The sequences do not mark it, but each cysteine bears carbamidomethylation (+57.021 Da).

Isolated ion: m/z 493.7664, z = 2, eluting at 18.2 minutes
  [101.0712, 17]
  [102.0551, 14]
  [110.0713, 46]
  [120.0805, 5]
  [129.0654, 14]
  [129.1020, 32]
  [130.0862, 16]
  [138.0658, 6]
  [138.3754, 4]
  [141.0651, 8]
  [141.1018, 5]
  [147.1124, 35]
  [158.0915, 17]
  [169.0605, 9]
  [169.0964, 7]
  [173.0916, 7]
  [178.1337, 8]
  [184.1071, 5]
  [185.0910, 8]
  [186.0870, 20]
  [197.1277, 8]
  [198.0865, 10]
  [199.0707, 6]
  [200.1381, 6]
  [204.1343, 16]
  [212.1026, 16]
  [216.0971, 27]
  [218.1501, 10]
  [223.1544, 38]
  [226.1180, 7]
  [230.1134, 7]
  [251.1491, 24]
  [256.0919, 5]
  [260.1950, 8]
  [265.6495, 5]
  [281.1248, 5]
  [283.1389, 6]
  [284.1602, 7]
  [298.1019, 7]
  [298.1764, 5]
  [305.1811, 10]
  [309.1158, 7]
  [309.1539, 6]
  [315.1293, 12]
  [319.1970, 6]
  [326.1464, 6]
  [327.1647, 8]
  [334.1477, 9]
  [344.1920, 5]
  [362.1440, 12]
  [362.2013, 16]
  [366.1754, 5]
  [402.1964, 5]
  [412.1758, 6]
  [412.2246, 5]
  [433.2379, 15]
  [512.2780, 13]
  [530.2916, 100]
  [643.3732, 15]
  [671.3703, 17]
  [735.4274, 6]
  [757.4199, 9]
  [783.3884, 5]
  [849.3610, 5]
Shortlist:
1) GATNLPAGTGK (confidence 99%)
Calculated monoisotopic mass: 985.5193 Da; Explained intensity: 50%; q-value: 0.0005; Neutral mass: 985.518 Da
Annotated peaks:
y1 147.1124
y2 204.1343
y3 305.1811
y4 362.2013
y5 433.2379
y6 530.2916
y6++ 265.6495
y7 643.3732
y8 757.4199
b2 129.0654
b3 230.1134
b9 783.3884
y1-H2O 129.1020
y1-NH3 130.0862
y4-H2O 344.1920
y6-H2O 512.2780
b3-H2O 212.1026
b4-H2O 326.1464
a2 101.0712
GTG-H2O internal 198.0865
GTG internal 216.0971
PAG internal 226.1180
PAGT internal 327.1647

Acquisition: Protease used: trypsin. MS2 spectra: HCD, acquired on Q Exactive.